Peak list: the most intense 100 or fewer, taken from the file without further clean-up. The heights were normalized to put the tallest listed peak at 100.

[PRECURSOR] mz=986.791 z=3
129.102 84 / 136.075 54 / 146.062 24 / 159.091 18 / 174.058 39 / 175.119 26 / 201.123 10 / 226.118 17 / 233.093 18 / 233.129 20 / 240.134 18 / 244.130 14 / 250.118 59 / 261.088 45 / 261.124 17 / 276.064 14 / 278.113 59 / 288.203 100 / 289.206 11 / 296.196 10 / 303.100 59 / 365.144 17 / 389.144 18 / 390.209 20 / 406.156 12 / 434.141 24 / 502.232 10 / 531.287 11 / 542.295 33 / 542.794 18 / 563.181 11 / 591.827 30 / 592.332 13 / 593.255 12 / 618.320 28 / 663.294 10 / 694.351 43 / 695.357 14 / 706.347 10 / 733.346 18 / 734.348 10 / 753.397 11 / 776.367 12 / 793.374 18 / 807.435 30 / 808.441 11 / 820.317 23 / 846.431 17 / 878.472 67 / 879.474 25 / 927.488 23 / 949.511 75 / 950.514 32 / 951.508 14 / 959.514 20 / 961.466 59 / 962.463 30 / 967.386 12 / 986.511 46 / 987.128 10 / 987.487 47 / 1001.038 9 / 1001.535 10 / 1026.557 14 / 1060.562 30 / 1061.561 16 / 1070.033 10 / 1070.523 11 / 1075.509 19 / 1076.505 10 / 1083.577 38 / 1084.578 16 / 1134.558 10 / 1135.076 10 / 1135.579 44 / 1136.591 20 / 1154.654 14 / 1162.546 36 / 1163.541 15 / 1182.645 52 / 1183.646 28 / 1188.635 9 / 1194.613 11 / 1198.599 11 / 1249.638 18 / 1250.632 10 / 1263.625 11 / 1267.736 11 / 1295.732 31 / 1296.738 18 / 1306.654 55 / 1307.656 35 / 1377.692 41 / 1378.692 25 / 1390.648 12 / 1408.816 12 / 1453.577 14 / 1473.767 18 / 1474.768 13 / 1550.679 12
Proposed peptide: (+42.01)-MEMEKEFEEIDKAGNWAAIYQDIR
Match confidence: 0.99
Mods: acetylation on the N-terminus; Formula: C130H196N32O43S2; Intensity explained: 45%; Bonds covered: 19 of 23; Organism: Mus musculus; Observed mass: 2957.351 Da; Residues whose order the peaks leave open: E8-D11, Q21-D22
Marked peaks: y2 = 288.203, y8 = 949.511, y7 = 878.472, b2 = 303.100, y11 = 1306.654, Imm-Y = 136.075, internal-EM = 261.088, y9 = 1135.579, y5 = 694.351, y12 = 1377.692, b1 = 174.058, y11 13C = 1307.656, y8 13C = 950.514, y6 = 807.435, y1 = 175.119, y7 13C = 879.474, y12 13C = 1378.692, a1 = 146.062, b3 = 434.141, b6 = 820.317, y9 13C = 1136.591, internal-EM-CO = 233.093, y10 = 1249.638, Imm-W = 159.091, internal-DK = 244.130, b11 = 1453.577, y5 13C = 695.357, b7 = 967.386, y13++ = 753.397, b4 = 563.181, y20++ = 1198.599, y4 = 531.287, y6 13C = 808.441, y2 13C = 289.206, y18++ = 1070.033, y10 13C = 1250.632, y19++ = 1134.558
Likely interfering peptide: LGRPSLSSEVGVIIC(+57.02)DISNPASLDEMAK, 3+, precursor 986.84. Ions: y5 = 593.255, y6 = 706.347, y7 = 793.374, b9 = 927.488, y9 = 961.466, b10 = 1026.557, y10 = 1075.509, b11 = 1083.577, y11 = 1162.546, b12 = 1182.645, b13 = 1295.732, y13 = 1390.648, b14 = 1408.816, y14 = 1550.679

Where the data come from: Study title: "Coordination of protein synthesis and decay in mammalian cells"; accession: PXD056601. Taxonomy: Mus musculus. Protease for the digest: trypsin. Mass spectrometer: Orbitrap Exploris 480. Fragmentation method: HCD.